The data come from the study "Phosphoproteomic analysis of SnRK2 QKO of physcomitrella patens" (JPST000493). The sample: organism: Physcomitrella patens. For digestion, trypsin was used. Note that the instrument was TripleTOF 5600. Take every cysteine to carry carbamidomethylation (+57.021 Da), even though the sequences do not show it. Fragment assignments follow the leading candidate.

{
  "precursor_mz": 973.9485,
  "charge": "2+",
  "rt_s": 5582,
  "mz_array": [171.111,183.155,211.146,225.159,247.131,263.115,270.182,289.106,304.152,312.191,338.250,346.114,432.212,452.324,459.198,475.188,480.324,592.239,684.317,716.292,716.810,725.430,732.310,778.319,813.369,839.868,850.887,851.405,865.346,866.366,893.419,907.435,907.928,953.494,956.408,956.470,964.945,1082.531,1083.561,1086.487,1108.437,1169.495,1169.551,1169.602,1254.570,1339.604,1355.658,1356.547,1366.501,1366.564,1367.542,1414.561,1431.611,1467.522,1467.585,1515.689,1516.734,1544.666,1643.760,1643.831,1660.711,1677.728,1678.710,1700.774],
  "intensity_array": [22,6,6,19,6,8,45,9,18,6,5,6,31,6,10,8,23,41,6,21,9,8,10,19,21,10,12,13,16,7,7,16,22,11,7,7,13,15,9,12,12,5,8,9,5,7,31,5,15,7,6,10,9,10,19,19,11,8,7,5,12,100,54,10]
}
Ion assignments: 247.131 -> y2, 304.152 -> y3, 432.212 -> y4, 592.239 -> y5, 778.319 -> y6, 865.346 -> y7, 1108.437 -> y9, 1467.585 -> y13, 1677.728 -> y15, 171.111 -> b2, 270.182 -> b3, 480.324 -> b5, 725.430 -> b8, 953.494 -> b10, 1082.531 -> b11, 1169.602 -> b12, 1355.658 -> b13, 1515.689 -> b14, 1643.760 -> b15, 1700.774 -> b16, 1660.711 -> y15-NH3, 452.324 -> a5, 964.945 -> parent-H2O 2+, 211.146 -> internal-PL, 312.191 -> internal-PLT
Peptide: GLVPLTGSNNESWCQGLD (very strong)
Calculated mass: 1945.8840 Da
Error: -0.8 ppm
Intensity explained: 54%
Backbone bonds with an ion: 12 of 17
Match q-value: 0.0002
Precursor neutral mass: 1945.882 Da
Peptide ends: one end was not made by the enzyme
Order not shown by the fragments: G1-L2, P4-L5, T6-S8, L17-D18